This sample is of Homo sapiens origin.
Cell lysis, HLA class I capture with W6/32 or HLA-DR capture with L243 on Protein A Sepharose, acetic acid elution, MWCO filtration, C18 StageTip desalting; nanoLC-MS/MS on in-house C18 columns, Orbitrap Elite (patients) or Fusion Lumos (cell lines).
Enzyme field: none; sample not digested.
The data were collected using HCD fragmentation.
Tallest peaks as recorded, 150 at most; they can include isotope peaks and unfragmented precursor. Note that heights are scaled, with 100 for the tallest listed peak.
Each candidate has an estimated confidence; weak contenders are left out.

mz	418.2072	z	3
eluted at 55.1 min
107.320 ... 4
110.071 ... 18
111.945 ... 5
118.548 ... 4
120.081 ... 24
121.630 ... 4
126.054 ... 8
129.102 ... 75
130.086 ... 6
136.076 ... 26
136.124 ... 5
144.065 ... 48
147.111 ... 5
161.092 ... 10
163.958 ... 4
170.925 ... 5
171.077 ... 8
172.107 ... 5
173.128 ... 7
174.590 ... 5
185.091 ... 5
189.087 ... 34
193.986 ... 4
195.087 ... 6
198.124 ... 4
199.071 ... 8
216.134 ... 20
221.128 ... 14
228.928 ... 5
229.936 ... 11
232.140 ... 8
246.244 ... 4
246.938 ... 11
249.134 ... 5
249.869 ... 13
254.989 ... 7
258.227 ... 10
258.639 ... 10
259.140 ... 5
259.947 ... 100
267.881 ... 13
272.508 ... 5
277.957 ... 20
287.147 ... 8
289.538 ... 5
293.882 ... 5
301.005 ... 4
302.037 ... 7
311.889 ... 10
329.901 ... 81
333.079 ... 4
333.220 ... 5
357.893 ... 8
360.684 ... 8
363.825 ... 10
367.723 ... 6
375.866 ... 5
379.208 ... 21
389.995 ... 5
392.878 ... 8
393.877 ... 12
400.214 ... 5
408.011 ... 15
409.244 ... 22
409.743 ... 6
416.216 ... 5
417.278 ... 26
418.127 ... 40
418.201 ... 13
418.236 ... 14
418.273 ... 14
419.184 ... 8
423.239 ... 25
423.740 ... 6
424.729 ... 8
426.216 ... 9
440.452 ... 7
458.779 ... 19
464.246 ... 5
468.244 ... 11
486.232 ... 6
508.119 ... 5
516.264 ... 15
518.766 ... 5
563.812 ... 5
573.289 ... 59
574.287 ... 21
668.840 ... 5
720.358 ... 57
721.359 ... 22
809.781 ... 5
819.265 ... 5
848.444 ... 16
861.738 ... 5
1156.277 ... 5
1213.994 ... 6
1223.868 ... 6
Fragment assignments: 379.208 [y3 +GRF]; 516.264 [y4 +H]; 258.639 [y4 2+]; 573.289 [y5 +G]; 287.147 [y5 2+]; 720.358 [y6 +F]; 360.684 [y6 2+]; 848.444 [y7 +K]; 424.729 [y7 2+]; 468.244 [y8 2+ +S]; 518.766 [y9 2+ +T]; 416.216 [y7-NH3 2+]; 199.071 [b2-H2O]; 189.087 [a2]; 464.246 [internal-TSKF]; 110.071 [H immonium]; 120.081 [F immonium]; 259.140 [y4 2+ M+1]; 721.359 [y6 M+1]
Suggested sequence: DTTSKFGHGRF
Reliability: almost certain, 99%
Not ruled out: none
Molecular formula: C55H81N17O17 | Measured neutral mass: 1251.600 Da